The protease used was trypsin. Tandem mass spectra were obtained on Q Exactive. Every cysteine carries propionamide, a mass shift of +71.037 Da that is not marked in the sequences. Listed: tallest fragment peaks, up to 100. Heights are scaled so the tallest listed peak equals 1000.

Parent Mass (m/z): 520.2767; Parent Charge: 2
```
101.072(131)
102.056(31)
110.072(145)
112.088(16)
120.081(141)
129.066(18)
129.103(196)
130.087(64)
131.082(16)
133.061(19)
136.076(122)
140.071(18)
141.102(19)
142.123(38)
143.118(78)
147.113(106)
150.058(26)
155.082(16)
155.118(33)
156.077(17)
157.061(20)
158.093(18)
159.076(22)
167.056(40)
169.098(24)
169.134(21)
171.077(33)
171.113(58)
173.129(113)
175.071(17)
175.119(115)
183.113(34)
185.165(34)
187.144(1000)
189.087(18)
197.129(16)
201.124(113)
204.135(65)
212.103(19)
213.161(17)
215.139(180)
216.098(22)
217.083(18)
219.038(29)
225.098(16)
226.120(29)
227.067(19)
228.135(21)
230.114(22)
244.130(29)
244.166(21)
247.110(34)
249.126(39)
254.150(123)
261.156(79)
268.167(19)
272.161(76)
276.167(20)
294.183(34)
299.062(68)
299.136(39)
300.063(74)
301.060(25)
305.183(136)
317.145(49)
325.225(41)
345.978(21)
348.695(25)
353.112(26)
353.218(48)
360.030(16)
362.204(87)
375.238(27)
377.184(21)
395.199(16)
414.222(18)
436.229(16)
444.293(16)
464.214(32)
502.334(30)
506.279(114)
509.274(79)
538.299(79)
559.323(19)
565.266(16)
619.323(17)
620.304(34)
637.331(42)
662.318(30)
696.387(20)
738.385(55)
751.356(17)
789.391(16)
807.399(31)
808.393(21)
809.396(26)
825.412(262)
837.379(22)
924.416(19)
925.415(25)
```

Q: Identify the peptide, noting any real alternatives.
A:
1. TLSTQFTNK - high

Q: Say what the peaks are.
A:
- 101.07: imm(Q)
- 120.08: imm(F)
- 129.10: y1-H2O+
- 130.09: y1-NH3+
- 147.11: y1+
- 187.14: a2+
- 197.13: b2-H2O+
- 215.14: b2+
- 244.13: y2-NH3+
- 261.16: y2+
- 299.14: int STQ-H2O
- 317.15: int STQ
- 362.20: y3+
- 377.18: int TQF
- 464.21: int STQF
- 509.27: y4+
- 619.32: y5-H2O+
- 620.30: y5-NH3+
- 637.33: y5+
- 738.39: y6+
- 807.40: y7-H2O+
- 808.39: y7-NH3+
- 825.41: y7+

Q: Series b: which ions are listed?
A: b2.